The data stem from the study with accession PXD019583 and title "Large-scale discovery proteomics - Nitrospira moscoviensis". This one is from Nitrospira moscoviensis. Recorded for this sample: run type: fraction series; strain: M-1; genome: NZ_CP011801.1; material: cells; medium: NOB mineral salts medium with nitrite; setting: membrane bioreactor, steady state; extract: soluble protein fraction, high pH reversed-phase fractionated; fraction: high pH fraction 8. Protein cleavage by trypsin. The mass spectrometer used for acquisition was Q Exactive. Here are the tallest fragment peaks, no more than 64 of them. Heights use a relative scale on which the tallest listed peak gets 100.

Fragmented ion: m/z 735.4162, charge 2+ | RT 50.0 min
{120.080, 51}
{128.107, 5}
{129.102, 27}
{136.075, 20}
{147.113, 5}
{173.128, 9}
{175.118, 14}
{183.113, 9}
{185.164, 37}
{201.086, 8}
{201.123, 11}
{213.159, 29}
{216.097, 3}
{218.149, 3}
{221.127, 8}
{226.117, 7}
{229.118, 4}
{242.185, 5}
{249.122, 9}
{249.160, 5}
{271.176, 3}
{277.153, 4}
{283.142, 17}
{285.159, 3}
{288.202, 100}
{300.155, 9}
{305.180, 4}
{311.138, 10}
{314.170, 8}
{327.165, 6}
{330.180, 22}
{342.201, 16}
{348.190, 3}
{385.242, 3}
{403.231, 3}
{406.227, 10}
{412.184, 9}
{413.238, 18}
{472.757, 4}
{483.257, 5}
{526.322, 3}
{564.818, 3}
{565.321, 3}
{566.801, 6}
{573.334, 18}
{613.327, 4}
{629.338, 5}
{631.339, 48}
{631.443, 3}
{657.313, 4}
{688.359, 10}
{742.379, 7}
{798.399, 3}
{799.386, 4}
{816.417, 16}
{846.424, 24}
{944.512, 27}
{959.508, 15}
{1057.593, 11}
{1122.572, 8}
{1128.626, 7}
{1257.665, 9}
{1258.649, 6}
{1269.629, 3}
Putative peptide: LVEALKQDGIDIR (prob. 0.99)
Modified residues: none | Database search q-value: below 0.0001 | Protein: Diaminopimelate decarboxylase (lysA, A0A0K2G781) | Residues: 220-232 | Measured neutral mass: 1468.818 Da
Fragment assignments:
175.118 → y(1)+
185.164 → a(2)+
201.086 → int(EA)
213.159 → b(2)+
229.118 → int(VE)
242.185 → int(LK)
271.176 → y(2)-NH3+
288.202 → y(2)+
300.155 → int(VEA)
314.170 → int(EAL)
342.201 → b(3)+
385.242 → a(4)+
403.231 → y(3)+
413.238 → b(4)+
472.757 → y(8)++
526.322 → b(5)+
564.818 → y(10)++
565.321 → y(10)++ iso1
573.334 → y(5)+
629.338 → y(11)++
688.359 → y(6)+
798.399 → y(7)-H2O+
799.386 → y(7)-NH3+
816.417 → y(7)+
944.512 → y(8)+
1057.593 → y(9)+
1128.626 → y(10)+
1257.665 → y(11)+
Apparently also in the isolation window: VTFYLSQPQTSAK, charge 2, m/z 735.38; its peaks: y(1)+ 147.113, b(2)+ 201.123, y(2)+ 218.149, y(3)+ 305.180, b(3)+ 348.190, y(4)+ 406.227, y(6)+ 631.339, y(8)+ 846.424, y(9)+ 959.508, y(10)+ 1122.572